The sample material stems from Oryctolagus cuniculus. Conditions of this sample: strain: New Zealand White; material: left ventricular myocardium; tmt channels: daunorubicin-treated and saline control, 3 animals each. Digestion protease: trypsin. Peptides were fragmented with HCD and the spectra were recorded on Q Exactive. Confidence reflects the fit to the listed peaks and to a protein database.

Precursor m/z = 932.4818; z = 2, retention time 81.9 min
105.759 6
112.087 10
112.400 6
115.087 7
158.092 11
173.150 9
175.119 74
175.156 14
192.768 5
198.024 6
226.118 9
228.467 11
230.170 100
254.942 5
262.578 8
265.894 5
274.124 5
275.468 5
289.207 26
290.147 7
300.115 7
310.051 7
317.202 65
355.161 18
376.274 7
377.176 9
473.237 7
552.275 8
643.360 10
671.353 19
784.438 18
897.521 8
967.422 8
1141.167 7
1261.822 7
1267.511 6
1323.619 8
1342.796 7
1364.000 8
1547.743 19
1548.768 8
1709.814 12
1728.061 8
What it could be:
  (+229.16)-SPQELLC(+45.99)GASLISDR	firm, 99%
Modifications: a TMT 6/10/11-plex tag on the N-terminus and methylthio (MMTS) blocking on C7; Elemental formula: C75[13C]4H135N20[15N]O26S2; Precursor mass error: +3.1 ppm; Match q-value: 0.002; From protein: Prothrombin (F2, P00735); Location: 388-402; Order not shown by the fragments: P2-E4, C7-I12
Peak labels:
112.09 → imm. R-NH3
158.09 → y1-NH3
175.12 → y1
226.12 → internal-PQ
230.17 → tag ion
289.21 → a1
290.15 → y2
317.20 → b1
355.16 → internal-PQE
377.18 → y3
473.24 → y4-NH3
643.36 → a4
671.35 → b4
784.44 → b5
897.52 → b6
967.42 → y9
1547.74 → y14